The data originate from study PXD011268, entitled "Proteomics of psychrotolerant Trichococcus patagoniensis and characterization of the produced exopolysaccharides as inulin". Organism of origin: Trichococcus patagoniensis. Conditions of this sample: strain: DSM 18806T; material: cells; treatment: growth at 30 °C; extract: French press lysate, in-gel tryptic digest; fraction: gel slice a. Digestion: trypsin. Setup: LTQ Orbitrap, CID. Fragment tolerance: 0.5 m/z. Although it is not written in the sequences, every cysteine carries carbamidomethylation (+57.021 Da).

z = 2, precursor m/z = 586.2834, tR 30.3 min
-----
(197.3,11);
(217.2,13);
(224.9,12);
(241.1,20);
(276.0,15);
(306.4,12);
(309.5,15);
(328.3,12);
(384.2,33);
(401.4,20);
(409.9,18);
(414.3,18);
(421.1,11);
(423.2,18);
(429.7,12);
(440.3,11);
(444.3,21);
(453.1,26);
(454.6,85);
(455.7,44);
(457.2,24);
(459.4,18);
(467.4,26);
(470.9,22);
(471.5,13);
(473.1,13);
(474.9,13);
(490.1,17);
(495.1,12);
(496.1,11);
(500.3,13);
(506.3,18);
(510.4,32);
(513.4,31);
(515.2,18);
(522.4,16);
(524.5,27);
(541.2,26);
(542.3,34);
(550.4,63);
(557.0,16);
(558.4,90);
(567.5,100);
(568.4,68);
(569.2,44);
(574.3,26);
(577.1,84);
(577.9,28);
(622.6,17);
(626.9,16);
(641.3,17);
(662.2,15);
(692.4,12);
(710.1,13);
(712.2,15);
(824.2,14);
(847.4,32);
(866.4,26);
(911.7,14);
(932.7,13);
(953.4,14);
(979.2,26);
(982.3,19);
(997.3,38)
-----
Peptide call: AFEQSVGFMR, 0.98
Chemical formula: C52H78N14O15S
Calculated mass: 1170.5492 Da
Precursor error: +2.6 ppm
Share of listed intensity explained: 15%
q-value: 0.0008
Neutral mass: 1170.552 Da
Order not fixed by the main ion series: A1-F2, Q4-V6
Labelled peaks: y3 453.1, y4 510.4, p-H2O++ 577.1, b6 662.2, y7 824.2, b8 866.4, y8 953.4, b9 997.3